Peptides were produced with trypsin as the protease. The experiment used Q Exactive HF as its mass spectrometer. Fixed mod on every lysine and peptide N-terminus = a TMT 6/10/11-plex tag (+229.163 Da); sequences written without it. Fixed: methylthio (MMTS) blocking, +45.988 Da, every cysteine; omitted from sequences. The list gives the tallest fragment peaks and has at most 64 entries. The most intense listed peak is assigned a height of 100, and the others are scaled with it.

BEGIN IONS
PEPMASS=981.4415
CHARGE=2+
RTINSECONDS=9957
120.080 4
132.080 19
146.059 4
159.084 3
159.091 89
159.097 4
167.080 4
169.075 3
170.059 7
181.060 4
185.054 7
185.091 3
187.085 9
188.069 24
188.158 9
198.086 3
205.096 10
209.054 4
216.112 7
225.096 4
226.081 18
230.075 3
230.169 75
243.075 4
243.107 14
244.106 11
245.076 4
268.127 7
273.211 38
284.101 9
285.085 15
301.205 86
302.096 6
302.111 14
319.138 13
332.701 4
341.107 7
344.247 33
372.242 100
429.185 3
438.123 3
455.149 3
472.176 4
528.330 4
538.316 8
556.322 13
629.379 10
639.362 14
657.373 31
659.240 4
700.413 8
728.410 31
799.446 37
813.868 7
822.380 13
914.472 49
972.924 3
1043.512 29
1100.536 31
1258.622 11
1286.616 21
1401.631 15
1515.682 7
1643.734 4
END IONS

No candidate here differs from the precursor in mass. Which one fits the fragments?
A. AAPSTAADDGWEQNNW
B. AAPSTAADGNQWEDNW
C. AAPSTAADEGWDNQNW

Pick C, AAPSTAADEGWDNQNW. Matched b and y ions by option: 11 for A, 10 for B and 15 for C.

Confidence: 99%
Fragment ions: immonium W (159.091), PS-18 internal (167.080), PS internal (185.091), y1-18 (187.085), y1 (205.096), GW-28 internal (216.112), DN internal (230.075), tag ion (230.169), NQ internal (243.107), GW internal (244.106), DE internal (245.076), a1 (273.211), b1 (301.205), DEG internal (302.096), y2-17 (302.111), y2 (319.138), a2 (344.247), b2 (372.242), y3-18 (429.185), DNQN internal (472.176), a4 (528.330), b4-18 (538.316), b4 (556.322), a5 (629.379), b5-18 (639.362), b5 (657.373), y5-17 (659.240), a6 (700.413), b6 (728.410), b7 (799.446), b8 (914.472), precursor-17(2+) (972.924), b9 (1043.512), b10 (1100.536), a11 (1258.622), b11 (1286.616), b12 (1401.631), b13 (1515.682), b14 (1643.734)